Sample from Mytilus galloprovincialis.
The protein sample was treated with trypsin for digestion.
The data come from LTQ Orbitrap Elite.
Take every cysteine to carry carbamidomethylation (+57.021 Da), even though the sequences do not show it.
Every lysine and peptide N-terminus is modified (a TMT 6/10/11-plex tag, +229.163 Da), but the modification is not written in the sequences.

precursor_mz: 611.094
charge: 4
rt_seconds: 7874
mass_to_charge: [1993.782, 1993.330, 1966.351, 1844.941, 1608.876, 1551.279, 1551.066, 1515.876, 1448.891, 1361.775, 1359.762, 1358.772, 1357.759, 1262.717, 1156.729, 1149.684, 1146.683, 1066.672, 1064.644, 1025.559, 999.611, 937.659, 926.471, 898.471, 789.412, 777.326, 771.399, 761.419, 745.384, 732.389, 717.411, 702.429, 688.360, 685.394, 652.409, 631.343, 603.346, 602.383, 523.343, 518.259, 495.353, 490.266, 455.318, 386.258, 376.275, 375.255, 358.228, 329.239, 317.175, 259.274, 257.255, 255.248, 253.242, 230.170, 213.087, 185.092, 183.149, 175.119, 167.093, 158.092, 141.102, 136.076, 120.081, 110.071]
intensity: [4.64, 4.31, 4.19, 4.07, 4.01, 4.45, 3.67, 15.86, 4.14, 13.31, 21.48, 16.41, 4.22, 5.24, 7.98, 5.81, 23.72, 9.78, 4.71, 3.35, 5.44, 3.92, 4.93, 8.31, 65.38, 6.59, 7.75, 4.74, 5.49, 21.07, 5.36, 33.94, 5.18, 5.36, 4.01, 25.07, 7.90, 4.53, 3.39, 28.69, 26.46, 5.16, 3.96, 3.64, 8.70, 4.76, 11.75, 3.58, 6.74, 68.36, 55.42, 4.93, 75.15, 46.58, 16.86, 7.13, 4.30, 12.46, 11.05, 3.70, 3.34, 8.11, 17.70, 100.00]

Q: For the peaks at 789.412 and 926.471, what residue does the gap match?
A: The match is histidine (H): gap 137.059, residue mass 137.059.

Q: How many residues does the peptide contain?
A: The peptide is 17 residues long.

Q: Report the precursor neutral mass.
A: 2440.347 Da, found by subtracting 1.00728 from the m/z and multiplying the difference by 4.

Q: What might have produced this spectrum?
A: {"QCITGHPDFPKPGILFR": "99%"}

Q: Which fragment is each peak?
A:
y1: 175.12
y6: 702.43
y8: 1156.73
y9++: 652.41
y11: 1515.88
b1: 358.23
b2: 518.26
b3: 631.34
b4: 732.39
b5: 789.41
b6: 926.47
y1-NH3: 158.09
b5-H2O: 771.40
a2: 490.27
a3: 603.35
a5: 761.42
a6: 898.47
internal PD-CO: 185.09
internal PD: 213.09
internal PK: 455.32
internal FPK: 602.38
internal DFPK: 717.41
H immonium: 110.07
F immonium: 120.08
intact tag: 230.17

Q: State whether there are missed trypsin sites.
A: None.

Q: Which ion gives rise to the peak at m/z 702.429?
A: At m/z 702.429 the ion is y6, which denotes the last 6 residues (PGILFR), charge 1+.

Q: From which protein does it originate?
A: Adenine phosphoribosyltransferase (MGAL_10B051892, A0A8B6F1T7), residues 12 to 28.

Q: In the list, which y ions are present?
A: y1, y6, y8, y9 and y11.